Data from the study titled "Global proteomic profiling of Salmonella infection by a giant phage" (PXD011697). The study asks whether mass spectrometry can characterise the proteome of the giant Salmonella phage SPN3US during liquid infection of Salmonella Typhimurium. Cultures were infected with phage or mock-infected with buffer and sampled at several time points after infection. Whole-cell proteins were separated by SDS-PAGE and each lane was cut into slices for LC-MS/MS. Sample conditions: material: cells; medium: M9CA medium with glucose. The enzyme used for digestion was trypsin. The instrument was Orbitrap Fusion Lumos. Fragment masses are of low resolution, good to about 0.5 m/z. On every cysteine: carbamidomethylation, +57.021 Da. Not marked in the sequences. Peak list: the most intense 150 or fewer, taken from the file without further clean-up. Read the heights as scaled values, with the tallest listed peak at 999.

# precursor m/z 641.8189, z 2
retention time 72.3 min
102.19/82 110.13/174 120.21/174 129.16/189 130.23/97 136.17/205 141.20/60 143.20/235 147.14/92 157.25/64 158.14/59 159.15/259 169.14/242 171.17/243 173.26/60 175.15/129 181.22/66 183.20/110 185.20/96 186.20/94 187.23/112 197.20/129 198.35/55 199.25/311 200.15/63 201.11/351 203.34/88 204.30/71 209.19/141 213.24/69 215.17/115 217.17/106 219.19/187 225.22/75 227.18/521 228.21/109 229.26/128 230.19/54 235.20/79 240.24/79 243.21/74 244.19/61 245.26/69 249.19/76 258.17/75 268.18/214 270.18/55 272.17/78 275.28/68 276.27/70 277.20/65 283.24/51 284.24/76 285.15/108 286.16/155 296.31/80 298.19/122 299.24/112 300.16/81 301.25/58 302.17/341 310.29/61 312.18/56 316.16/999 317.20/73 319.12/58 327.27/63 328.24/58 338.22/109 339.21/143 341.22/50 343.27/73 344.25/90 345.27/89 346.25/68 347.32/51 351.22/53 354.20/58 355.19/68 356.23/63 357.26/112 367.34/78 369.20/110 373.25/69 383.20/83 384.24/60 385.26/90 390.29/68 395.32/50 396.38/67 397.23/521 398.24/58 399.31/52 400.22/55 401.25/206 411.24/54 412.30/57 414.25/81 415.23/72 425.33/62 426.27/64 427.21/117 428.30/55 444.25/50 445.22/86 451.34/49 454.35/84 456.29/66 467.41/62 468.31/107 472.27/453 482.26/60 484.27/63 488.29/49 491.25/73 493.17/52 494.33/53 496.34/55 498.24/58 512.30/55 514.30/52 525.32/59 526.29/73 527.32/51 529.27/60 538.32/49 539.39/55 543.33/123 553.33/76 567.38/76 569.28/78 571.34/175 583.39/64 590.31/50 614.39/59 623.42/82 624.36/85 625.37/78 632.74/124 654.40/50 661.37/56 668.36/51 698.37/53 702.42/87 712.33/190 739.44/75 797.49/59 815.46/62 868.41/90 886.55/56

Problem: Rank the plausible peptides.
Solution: AVWDVPAVEPEA
Posterior probability: 99%

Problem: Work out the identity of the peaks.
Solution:
m/z 143.20: a2
m/z 159.15: imm(W)
m/z 171.17: b2
m/z 201.11: y2-H2O
m/z 219.19: y2
m/z 298.19: y3-H2O
m/z 316.16: y3
m/z 339.21: b3-H2O
m/z 357.26: b3
m/z 427.21: y4-H2O
m/z 444.25: a4
m/z 445.22: y4
m/z 454.35: b4-H2O
m/z 472.27: b4
m/z 526.29: y5-H2O
m/z 543.33: a5
m/z 553.33: b5-H2O
m/z 571.34: b5
m/z 668.36: b6
m/z 712.33: y7
m/z 739.44: b7